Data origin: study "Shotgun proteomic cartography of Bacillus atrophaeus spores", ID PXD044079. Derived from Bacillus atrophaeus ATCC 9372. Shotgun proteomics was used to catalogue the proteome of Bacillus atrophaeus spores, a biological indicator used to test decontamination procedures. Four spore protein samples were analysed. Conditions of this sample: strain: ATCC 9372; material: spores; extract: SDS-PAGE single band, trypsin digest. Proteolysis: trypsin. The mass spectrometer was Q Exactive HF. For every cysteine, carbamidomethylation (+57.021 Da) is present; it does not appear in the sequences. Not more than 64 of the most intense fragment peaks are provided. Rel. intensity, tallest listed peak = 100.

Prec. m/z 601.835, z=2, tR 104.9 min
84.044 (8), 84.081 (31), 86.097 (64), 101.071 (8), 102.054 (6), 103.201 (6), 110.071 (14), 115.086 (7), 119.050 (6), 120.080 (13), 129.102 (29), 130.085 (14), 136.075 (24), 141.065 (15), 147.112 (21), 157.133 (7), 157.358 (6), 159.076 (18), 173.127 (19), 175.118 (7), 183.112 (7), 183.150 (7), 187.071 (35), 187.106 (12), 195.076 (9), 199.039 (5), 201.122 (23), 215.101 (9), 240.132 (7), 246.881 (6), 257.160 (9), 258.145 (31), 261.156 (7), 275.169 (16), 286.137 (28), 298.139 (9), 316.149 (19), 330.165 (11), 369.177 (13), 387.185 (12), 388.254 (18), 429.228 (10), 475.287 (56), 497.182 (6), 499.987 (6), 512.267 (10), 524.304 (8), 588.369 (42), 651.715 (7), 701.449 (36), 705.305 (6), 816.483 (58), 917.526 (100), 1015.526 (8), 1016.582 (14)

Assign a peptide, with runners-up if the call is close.
ADVTDLLSLQK (near certain)

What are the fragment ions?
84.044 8 imm Q-NH3
84.081 31 imm K-NH3
86.097 64 imm L/I
101.071 8 imm Q
102.054 6 unknown
103.201 6 unknown
110.071 14 unknown
115.086 7 unknown
119.050 6 unknown
120.080 13 unknown
129.102 29 y1-H2O+
130.085 14 y1-NH3+
136.075 24 unknown
141.065 15 unknown
147.112 21 y1+
157.133 7 unknown
157.358 6 unknown
159.076 18 a2+
173.127 19 internal VT-CO
175.118 7 unknown
183.112 7 internal VT-H2O
183.150 7 unknown
187.071 35 b2+
187.106 12 internal DV-CO
195.076 9 unknown
199.039 5 unknown
201.122 23 internal VT
215.101 9 internal DV
240.132 7 unknown
246.881 6 unknown
257.160 9 y2-H2O+
258.145 31 a3+
261.156 7 unknown
275.169 16 y2+
286.137 28 b3+
298.139 9 internal DVT-H2O
316.149 19 internal DVT
330.165 11 internal TDL
369.177 13 b4-H2O+
387.185 12 b4+
388.254 18 y3+
429.228 10 unknown
475.287 56 y4+
497.182 6 unknown
499.987 6 unknown
512.267 10 unknown
524.304 8 unknown
588.369 42 y5+
651.715 7 unknown
701.449 36 y6+
705.305 6 unknown
816.483 58 y7+
917.526 100 y8+
1015.526 8 unknown
1016.582 14 y9+

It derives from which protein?
Dihydrolipoamide acetyltransferase component of pyruvate dehydrogenase complex (BATR1942_01650, A0ABM5LTZ1), residues 205 to 215.